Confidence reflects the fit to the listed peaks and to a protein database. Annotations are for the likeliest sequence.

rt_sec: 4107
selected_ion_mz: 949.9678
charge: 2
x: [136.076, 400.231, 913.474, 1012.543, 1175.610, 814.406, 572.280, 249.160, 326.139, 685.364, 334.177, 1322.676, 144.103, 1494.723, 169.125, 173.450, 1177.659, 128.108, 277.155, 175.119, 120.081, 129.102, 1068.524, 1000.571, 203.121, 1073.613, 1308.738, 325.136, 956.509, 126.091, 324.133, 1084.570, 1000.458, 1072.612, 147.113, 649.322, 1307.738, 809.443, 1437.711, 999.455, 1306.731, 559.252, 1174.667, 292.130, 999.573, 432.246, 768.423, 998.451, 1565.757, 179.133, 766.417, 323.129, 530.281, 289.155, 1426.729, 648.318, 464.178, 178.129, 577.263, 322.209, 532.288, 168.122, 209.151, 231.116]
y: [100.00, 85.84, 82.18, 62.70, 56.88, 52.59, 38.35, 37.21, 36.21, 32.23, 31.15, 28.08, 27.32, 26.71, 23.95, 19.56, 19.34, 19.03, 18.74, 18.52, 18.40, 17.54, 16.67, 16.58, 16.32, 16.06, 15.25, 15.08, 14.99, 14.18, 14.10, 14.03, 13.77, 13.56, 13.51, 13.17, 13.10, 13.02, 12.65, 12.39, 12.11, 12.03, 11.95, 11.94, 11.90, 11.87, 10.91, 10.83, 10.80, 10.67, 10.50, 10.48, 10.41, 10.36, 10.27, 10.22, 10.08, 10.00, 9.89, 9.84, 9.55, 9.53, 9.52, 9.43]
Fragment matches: 175.119 [y1], 400.231 [y4], 572.280 [y6], 685.364 [y7], 814.406 [y8], 913.474 [y9], 1012.543 [y10], 1175.610 [y11], 1322.676 [y12], 1437.711 [y13], 1494.723 [y14], 1565.757 [y15], 334.177 [b3], 577.263 [b6], 559.252 [b6-H2O], 292.130 [int. GYA], 120.081 [immonium F], 136.076 [immonium Y]
Candidates, best first: {"IGYAGDFYVVEIGDGPAR": 0.99}
Modified residues: none | Molecular formula: C87H127N21O27 | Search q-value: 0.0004

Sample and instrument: Experimental condition: organism: mouse cecal microbiota; treatment: 100% U-13C glucose labelling; medium: deoxygenated M9 medium with 0.3 g/L sodium thioglycolate; setting: anaerobic incubation. Protease used: trypsin. Setup: Orbitrap Fusion Lumos, HCD.